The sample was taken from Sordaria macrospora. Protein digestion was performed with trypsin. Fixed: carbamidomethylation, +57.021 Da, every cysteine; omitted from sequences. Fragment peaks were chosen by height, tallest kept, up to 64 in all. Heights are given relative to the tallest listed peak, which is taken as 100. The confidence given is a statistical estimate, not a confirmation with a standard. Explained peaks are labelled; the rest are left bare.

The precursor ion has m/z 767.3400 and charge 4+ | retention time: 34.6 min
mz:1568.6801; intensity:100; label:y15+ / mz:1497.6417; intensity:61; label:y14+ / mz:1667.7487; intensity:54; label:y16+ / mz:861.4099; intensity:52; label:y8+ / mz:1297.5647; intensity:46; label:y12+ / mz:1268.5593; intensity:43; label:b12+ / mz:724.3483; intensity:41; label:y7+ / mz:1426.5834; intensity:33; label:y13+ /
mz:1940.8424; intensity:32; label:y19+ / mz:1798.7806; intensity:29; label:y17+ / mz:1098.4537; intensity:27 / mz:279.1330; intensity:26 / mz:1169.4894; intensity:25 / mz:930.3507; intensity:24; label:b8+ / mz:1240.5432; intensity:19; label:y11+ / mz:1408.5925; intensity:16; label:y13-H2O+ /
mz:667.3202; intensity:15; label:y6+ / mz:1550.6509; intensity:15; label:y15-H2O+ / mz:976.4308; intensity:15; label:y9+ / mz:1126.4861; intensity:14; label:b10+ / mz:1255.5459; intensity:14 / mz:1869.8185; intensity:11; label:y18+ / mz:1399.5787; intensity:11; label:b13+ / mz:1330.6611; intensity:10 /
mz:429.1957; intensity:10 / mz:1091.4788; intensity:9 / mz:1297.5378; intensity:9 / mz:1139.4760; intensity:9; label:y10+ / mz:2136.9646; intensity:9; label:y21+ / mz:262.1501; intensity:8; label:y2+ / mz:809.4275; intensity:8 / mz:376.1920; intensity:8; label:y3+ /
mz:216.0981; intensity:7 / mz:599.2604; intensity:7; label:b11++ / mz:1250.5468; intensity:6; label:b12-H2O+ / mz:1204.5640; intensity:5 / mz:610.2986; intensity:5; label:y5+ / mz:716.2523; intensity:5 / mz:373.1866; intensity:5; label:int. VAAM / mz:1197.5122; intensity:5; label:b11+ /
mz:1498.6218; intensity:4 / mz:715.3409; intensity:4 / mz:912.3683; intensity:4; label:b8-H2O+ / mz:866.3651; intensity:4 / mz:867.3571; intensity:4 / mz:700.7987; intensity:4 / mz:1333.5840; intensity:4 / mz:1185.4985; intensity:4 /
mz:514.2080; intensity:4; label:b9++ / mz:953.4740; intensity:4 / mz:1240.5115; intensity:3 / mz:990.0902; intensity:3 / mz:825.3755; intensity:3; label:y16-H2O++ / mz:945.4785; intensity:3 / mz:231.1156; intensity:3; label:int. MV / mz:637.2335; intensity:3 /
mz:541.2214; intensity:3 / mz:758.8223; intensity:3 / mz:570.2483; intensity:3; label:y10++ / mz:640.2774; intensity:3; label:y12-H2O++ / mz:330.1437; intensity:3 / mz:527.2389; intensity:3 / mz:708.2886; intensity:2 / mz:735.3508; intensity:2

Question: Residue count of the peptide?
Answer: The peptide is 29 residues long.

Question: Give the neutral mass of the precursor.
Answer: 3065.331 Da, i.e. (m/z − 1.00728) × 4.

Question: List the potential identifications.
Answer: {"VDSTM[Oxidation]DHQPVAAMVAAEGTYDHGGPHNSR": "99%"}